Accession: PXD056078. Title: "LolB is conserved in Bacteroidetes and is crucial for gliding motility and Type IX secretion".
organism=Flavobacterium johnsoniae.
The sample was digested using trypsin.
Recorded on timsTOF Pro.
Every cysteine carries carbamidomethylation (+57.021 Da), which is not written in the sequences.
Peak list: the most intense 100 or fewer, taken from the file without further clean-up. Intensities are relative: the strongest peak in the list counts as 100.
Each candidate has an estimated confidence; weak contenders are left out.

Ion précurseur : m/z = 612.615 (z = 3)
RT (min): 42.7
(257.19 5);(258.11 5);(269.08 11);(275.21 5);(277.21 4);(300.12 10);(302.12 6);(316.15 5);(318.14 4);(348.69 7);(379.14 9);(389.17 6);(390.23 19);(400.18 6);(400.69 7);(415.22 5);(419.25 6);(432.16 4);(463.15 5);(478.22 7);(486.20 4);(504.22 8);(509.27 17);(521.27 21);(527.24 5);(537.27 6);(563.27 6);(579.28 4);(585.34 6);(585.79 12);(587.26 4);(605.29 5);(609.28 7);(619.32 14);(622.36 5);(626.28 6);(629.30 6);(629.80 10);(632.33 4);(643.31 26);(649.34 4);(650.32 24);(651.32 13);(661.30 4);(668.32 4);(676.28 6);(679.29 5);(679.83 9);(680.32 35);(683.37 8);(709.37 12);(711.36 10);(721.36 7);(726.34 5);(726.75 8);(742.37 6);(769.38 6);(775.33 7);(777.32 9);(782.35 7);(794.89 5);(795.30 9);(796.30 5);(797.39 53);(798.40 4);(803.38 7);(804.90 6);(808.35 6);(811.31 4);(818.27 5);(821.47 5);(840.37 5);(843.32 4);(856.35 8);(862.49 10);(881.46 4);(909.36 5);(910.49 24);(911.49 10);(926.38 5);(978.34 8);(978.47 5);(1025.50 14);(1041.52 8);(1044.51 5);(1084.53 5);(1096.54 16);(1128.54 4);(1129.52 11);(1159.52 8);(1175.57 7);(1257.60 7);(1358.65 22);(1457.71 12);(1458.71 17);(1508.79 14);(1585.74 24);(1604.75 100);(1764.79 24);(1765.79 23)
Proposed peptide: ACFVTSEMLFEMDKK
Est. probability: 99%
Mods: only the fixed ones; Molecular formula: C80H126N18O25S3; Bond coverage: 13 of 14; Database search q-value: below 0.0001; From protein: Coenzyme F390 synthetase-like protein (Fjoh_1040, A5FL48); Precursor neutral mass: 1834.823 Da
Ions assigned: y2 (275.21) | y3 (390.23) | y4 (521.27) | y5 (650.32) | y6 (797.39) | y7 (910.49) | y8 (1041.52) | y9^2 (585.79) | y10 (1257.60) | y10^2 (629.30) | y11 (1358.65) | y11^2 (679.83) | y12 (1457.71) | y13 (1604.75) | y14 (1764.79) | b3 (379.14) | b4 (478.22) | b8 (926.38) | b7-H2O (777.32) | y5 isotope (651.32) | y6 isotope (798.40) | y7 isotope (911.49) | y12 isotope (1458.71) | y14 isotope (1765.79)